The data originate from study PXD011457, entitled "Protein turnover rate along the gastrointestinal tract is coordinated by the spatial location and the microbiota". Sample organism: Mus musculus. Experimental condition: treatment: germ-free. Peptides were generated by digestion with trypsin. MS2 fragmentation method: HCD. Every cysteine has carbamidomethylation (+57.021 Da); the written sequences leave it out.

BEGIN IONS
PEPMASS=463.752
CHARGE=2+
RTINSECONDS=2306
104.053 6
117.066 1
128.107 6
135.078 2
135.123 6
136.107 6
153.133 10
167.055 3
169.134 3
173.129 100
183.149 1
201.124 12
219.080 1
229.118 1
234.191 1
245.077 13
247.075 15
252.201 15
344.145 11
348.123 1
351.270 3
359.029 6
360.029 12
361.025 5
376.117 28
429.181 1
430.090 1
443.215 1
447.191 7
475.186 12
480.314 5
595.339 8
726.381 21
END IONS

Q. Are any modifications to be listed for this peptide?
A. Yes, as follows: a heavy SILAC label on K8.

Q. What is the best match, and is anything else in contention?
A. SLMDEVVK(+6)
Match probability: 99%
Lower-ranked matches: none

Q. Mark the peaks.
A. 104.053 [imm. M]; 135.123 [y1-18]; 136.107 [y1-17]; 153.133 [y1]; 173.129 [a2]; 201.124 [b2]; 219.080 [int. MD-28]; 229.118 [int. EV]; 234.191 [y2-18]; 245.077 [int. DE]; 247.075 [int. MD]; 252.201 [y2]; 344.145 [int. DEV]; 351.270 [y3]; 376.117 [int. MDE]; 429.181 [b4-18]; 443.215 [int. DEVV]; 447.191 [b4]; 475.186 [int. MDEV]; 480.314 [y4]; 595.339 [y5]; 726.381 [y6]

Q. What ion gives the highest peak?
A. That peak, m/z 173.129, is a2: the first 2 residues (SL), charge 1+, minus CO.

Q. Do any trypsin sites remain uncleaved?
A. There are none.

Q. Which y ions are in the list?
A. y1, y2, y3, y4, y5 and y6.